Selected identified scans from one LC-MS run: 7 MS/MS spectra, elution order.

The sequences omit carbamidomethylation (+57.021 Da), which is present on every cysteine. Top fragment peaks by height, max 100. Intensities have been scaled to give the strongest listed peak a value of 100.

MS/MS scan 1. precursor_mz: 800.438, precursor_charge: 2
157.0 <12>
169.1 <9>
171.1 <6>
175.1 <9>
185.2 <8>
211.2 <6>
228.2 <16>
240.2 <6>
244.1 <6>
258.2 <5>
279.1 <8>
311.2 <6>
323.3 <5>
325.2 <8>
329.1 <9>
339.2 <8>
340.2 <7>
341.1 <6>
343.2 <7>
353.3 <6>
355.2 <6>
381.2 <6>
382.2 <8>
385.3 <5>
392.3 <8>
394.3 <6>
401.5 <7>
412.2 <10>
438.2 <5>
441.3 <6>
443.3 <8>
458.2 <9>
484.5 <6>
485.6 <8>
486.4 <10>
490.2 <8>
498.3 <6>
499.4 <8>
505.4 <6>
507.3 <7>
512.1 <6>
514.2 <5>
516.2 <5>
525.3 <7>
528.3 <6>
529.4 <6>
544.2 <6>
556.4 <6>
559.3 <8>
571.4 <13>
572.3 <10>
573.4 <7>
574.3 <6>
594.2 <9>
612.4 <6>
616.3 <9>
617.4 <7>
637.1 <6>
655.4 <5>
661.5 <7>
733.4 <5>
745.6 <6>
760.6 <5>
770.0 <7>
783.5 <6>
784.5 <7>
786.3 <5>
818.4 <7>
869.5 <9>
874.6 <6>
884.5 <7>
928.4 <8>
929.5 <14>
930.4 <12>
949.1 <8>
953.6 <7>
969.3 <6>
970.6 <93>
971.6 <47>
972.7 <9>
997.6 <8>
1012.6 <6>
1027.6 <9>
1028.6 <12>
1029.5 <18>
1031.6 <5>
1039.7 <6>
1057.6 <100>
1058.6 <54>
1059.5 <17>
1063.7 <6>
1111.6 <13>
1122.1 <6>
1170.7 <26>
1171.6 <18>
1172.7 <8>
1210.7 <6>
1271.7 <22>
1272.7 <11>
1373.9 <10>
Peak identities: 175.1 y1, 458.2 y4, 616.3 y6, 745.6 y7, 970.6 y9, 1057.6 y10, 529.4 y10^2, 1170.7 y11, 1271.7 y12, 228.2 b3, 329.1 b4, 441.3 y4-NH3, 498.3 y5-NH3, 953.6 y9-NH3, 1039.7 y10-H2O, 311.2 b4-H2O, 412.2 b5-H2O, 525.3 b6-H2O, 612.4 b7-H2O, 971.6 y9 isotope, 1058.6 y10 isotope, 1171.6 y11 isotope, 1272.7 y12 isotope
Potential peptides: {"GVATTISPQETGGILR": 0.99}
Modified residues: none
Formula: C68H118N20O24
Bonds covered: 9 of 15

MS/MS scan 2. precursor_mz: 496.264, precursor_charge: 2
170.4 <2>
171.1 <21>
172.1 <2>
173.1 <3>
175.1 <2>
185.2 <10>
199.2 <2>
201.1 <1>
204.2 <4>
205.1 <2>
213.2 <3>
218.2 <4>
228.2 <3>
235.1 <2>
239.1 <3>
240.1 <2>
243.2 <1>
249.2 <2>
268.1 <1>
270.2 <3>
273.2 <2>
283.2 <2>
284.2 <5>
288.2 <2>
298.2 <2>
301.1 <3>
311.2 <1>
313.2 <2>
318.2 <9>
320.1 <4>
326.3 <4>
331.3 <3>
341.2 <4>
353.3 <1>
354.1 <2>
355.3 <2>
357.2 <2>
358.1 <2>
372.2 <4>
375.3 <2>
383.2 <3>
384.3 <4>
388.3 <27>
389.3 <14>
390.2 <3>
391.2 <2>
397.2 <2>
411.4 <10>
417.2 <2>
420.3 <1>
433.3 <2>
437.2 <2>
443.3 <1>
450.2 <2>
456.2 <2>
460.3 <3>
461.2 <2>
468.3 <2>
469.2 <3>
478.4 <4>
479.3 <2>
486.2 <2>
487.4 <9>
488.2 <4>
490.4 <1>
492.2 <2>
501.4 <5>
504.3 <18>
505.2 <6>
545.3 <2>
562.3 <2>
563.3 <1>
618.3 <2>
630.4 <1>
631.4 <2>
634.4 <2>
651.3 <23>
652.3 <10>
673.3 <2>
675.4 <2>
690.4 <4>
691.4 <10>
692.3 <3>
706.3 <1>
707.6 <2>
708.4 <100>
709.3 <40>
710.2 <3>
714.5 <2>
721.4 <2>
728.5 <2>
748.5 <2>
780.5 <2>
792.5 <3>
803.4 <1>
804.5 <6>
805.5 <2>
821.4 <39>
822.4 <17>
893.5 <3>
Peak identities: 204.2 y2, 318.2 y3, 389.3 y4, 504.3 y5, 651.3 y6, 708.4 y7, 821.4 y8, 411.4 y8^2, 171.1 b2, 284.2 b3, 341.2 b4, 301.1 y3-NH3, 372.2 y4-NH3, 634.4 y6-NH3, 690.4 y7-H2O, 691.4 y7-NH3, 804.5 y8-NH3, 460.3 a5, 487.4 precursor-H2O^2, 390.2 y4 isotope, 505.2 y5 isotope, 652.3 y6 isotope, 692.3 y7-NH3 isotope, 709.3 y7 isotope, 805.5 y8-NH3 isotope, 822.4 y8 isotope
Potential peptides: {"GLLGFDANGK": 0.99}
Modified residues: none
Formula: C44H70N12O14
Bonds covered: 7 of 9

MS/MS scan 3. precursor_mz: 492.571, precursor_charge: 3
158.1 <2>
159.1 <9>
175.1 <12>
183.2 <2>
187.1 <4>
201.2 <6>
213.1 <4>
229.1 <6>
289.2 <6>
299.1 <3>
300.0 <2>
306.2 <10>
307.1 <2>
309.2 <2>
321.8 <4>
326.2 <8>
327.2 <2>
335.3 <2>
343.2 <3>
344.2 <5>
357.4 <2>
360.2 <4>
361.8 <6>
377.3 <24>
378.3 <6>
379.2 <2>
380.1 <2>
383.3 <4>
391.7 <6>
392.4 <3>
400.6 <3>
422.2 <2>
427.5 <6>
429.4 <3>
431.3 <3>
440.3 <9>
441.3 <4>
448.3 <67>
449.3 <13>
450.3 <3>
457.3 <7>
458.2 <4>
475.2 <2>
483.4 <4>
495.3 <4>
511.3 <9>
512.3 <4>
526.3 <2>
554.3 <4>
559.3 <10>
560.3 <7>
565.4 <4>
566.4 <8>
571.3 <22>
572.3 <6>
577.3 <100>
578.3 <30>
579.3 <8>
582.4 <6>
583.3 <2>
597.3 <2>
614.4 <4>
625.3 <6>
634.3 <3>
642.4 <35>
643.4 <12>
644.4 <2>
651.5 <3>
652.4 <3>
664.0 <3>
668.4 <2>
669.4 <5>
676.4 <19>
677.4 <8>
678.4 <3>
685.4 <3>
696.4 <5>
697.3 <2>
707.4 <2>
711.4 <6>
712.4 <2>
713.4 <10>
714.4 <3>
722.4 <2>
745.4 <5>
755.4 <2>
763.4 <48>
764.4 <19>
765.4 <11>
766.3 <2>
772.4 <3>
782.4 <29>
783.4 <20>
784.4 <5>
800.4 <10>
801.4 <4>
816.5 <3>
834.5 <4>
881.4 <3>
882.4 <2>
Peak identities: 175.1 y1, 306.2 y2, 377.3 y3, 448.3 y4, 577.3 y5, 676.4 y6, 763.4 y7, 834.5 y8, 229.1 b2, 344.2 b3, 457.3 b4, 571.3 b5, 642.4 b6, 713.4 b7, 800.4 b8, 559.3 y5-H2O, 782.4 b8-H2O, 201.2 a2, 378.3 y3 isotope, 449.3 y4 isotope, 572.3 b5 isotope, 578.3 y5 isotope, 643.4 b6 isotope, 677.4 y6 isotope, 714.4 b7 isotope, 764.4 y7 isotope, 801.4 b8 isotope
Potential peptides: {"MPDLNAASVEAAMR": 0.99}
Modified residues: none
Formula: C60H102N18O21S2
Bonds covered: 12 of 13

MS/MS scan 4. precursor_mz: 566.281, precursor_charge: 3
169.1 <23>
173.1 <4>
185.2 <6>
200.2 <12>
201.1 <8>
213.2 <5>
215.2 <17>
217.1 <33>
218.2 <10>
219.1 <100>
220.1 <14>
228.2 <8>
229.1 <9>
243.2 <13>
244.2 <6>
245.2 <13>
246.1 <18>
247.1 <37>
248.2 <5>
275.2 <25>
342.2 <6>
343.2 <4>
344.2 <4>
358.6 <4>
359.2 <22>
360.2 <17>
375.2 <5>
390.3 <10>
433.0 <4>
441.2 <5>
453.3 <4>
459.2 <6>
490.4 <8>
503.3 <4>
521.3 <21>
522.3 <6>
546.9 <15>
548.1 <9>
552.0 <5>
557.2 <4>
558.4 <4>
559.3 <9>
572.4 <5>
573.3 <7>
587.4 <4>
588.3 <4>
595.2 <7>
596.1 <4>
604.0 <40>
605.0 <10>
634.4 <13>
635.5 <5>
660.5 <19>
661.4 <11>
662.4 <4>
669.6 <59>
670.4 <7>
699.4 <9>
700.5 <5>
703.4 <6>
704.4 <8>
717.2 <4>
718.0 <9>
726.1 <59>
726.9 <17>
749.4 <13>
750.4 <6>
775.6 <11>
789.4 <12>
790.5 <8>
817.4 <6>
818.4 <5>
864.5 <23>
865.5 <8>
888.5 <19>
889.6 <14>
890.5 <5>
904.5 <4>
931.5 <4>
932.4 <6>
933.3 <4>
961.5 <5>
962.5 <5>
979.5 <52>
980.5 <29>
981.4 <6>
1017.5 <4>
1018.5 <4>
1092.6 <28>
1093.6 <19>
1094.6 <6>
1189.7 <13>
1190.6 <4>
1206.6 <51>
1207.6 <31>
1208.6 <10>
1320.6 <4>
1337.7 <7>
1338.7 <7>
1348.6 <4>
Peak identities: 275.2 y2, 390.3 y3, 521.3 y4, 634.4 y5, 749.4 y6, 375.2 y6^2, 864.5 y7, 979.5 y8, 490.4 y8^2, 1092.6 y9, 546.9 y9^2, 1206.6 y10, 604.0 y10^2, 1337.7 y11, 669.6 y11^2, 726.1 y12^2, 775.6 y13^2, 247.1 b2, 246.1 b4^2, 503.3 y4-H2O, 1320.6 y11-NH3, 660.5 y11-H2O^2, 229.1 b2-H2O, 587.4 b5-H2O, 588.3 b5-NH3, 931.5 b8-NH3, 219.1 a2, 522.3 y4 isotope, 635.5 y5 isotope, 750.4 y6 isotope, 865.5 y7 isotope, 980.5 y8 isotope, 1093.6 y9 isotope, 1207.6 y10 isotope, 1338.7 y11 isotope
Potential peptides: {"FVLMNLDDDIMDKK": 0.99}
Modified residues: none
Formula: C74H121N17O24S2
Bonds covered: 12 of 13

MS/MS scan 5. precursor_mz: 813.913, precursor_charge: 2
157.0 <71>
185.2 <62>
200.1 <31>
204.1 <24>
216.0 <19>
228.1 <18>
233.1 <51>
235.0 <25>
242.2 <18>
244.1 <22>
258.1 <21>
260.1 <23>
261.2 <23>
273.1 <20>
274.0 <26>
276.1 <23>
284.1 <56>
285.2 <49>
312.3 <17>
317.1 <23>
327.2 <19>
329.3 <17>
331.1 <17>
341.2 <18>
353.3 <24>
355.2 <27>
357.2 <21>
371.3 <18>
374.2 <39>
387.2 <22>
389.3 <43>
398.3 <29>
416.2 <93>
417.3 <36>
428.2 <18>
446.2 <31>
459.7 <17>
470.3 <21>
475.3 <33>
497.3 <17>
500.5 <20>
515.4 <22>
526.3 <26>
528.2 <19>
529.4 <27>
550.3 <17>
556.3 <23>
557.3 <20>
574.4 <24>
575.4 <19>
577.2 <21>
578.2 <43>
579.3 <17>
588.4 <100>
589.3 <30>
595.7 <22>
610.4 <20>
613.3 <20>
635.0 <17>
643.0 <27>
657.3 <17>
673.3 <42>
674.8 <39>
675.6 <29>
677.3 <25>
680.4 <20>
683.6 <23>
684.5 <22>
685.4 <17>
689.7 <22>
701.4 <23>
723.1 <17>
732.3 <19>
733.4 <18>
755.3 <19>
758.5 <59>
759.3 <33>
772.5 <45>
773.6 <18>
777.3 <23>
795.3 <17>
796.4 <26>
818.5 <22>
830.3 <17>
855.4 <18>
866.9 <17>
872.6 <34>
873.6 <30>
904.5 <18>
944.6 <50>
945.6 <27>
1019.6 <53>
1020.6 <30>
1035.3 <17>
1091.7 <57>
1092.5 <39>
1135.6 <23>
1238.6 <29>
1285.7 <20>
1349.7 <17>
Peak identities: 204.1 y2, 317.1 y3, 446.2 y4, 574.4 y5, 673.3 y6, 772.5 y7, 944.6 y9, 1091.7 y10, 1238.6 y11, 389.3 b3, 855.4 b7, 371.3 b3-H2O, 233.1 a2, 773.6 y7 isotope, 945.6 y9 isotope, 1092.5 y10 isotope
Potential peptides: {"FIQM(ox)FGDVVQEIGK": 0.99}
Modified residues: oxidation on M4
Formula: C74H115N17O22S
Bonds covered: 9 of 13

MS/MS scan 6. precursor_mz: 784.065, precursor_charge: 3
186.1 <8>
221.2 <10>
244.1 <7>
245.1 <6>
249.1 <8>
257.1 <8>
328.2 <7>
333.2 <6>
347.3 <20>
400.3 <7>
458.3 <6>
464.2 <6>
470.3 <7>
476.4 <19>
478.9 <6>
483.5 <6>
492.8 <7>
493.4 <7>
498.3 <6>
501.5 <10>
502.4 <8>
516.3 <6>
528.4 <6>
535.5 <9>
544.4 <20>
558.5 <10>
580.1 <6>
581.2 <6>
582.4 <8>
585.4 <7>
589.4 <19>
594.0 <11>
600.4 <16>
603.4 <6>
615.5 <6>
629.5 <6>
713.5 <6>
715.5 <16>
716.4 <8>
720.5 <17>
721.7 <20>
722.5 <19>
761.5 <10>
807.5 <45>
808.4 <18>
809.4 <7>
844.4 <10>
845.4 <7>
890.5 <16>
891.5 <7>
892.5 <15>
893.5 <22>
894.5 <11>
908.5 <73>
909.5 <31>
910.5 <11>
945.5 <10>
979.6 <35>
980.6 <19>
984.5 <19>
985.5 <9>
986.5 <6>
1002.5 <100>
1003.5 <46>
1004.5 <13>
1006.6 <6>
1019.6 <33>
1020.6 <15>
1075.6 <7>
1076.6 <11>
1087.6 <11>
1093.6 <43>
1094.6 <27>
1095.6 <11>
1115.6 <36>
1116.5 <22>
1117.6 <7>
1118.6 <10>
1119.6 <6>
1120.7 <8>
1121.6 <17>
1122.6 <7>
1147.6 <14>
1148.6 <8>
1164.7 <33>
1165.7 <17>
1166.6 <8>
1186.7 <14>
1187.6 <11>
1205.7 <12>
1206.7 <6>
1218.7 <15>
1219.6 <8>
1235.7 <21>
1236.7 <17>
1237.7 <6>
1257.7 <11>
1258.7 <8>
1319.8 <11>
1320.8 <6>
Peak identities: 347.3 y3, 476.4 y4, 589.4 y5, 720.5 y6, 807.5 y7, 908.5 y8, 979.6 y9, 1093.6 y10, 1164.7 y11, 1235.7 y12, 244.1 b2, 400.3 b4, 600.4 b6, 715.5 b7, 844.4 b8, 945.5 b9, 1115.6 b11, 558.5 b11^2, 1186.7 b12, 594.0 b12^2, 1257.7 b13, 629.5 b13^2, 458.3 y4-H2O, 890.5 y8-H2O, 1075.6 y10-H2O, 1076.6 y10-NH3, 1147.6 y11-NH3, 1218.7 y12-NH3, 582.4 b6-H2O, 984.5 b10-H2O, 1002.5 b10 or b20^2, 716.4 b7 isotope, 808.4 y7 isotope, 845.4 b8 isotope, 909.5 y8 isotope, 980.6 y9 isotope, 1094.6 y10 isotope, 1116.5 b11 isotope, 1148.6 y11-NH3 isotope, 1165.7 y11 isotope, 1187.6 b12 isotope, 1219.6 y12-NH3 isotope, 1236.7 y12 isotope, 1258.7 b13 isotope
Potential peptides: {"KDGVTVDETGIAANATSMLESLK": 0.99}
Modified residues: none
Formula: C98H168N26O38S
Bonds covered: 16 of 22

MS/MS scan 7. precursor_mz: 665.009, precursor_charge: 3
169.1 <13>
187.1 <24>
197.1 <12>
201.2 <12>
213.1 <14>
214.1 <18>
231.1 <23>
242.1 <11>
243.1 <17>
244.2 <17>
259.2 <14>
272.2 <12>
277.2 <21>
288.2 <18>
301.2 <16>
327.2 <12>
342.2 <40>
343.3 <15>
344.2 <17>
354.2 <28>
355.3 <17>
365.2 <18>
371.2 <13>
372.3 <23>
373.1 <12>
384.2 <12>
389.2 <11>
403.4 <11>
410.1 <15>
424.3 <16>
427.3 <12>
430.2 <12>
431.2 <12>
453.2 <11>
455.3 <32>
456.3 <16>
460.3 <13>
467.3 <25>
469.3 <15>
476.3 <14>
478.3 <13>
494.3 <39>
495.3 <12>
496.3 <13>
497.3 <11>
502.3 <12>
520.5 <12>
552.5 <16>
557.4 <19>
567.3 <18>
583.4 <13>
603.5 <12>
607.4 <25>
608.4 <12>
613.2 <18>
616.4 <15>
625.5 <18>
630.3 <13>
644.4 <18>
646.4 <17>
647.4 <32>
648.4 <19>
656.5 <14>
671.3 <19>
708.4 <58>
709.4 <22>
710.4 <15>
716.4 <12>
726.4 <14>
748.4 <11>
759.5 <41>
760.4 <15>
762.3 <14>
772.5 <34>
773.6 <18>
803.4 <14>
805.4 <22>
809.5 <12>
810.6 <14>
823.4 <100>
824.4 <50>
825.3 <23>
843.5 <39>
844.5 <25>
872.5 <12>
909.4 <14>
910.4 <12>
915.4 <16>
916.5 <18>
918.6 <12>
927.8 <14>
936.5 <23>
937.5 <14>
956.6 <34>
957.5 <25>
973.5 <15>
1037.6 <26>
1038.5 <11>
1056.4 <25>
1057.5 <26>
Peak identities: 365.2 y3, 494.3 y4, 607.4 y5, 708.4 y6, 823.4 y7, 936.5 y8, 1037.6 y9, 214.1 b2, 342.2 b3, 455.3 b4, 726.4 b7, 956.6 b9, 1057.5 b10, 201.2 y2-NH3, 476.3 y4-H2O, 197.1 b2-NH3, 809.5 b8-H2O, 608.4 y5 isotope, 709.4 y6 isotope, 824.4 y7 isotope, 937.5 y8 isotope, 957.5 b9 isotope, 1038.5 y9 isotope
Potential peptides: {"VNQIGTLTETLDTIEM(ox)AK": 0.99}
Modified residues: oxidation on M16
Formula: C84H145N21O32S
Bonds covered: 11 of 17

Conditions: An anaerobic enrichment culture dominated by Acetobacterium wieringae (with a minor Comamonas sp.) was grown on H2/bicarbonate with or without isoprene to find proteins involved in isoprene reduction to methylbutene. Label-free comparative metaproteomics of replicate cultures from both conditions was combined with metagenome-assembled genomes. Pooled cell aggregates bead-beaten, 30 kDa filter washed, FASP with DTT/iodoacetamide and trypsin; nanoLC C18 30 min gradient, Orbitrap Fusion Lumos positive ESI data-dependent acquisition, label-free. The sample: organism: enrichment culture (Acetobacterium wieringae and Comamonas sp.); material: cells; medium: H2/bicarbonate minimal medium; treatment: isoprene; time: 10 days. Protein digestion was performed with trypsin. Tandem mass spectra were obtained on Orbitrap Fusion Lumos by means of HCD fragmentation. Fragments were measured at unit resolution, so match them within 0.5 m/z.